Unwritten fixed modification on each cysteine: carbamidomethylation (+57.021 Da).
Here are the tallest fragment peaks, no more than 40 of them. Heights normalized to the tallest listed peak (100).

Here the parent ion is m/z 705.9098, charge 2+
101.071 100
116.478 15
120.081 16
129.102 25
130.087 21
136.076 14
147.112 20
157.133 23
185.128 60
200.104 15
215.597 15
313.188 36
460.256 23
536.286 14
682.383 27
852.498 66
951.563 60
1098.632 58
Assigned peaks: 101.07 -> Imm-Q, 120.08 -> Imm-F, 129.10 -> y_1-H2O, 130.09 -> y_1-NH3, 147.11 -> y_1, 157.13 -> a_2, 185.13 -> b_2, 200.10 -> int AQ, 313.19 -> b_3, 460.26 -> b_4, 682.38 -> y_6, 852.50 -> y_8, 951.56 -> y_9, 1098.63 -> y_10
Ranking:
- LAQFVAVHEVGLK | 99%
PTMs: none; Error: +1.4 ppm; Bonds covered: 6 of 12; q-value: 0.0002; Neutral mass: 1409.805 Da; Order not shown by the fragments: L1-A2, A6-V7, H8-L12

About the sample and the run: Taxonomy: Microbacterium sp. Recorded for this sample: strain: HG3. Peptides were produced with trypsin as the protease. Data were collected on Q Exactive HF.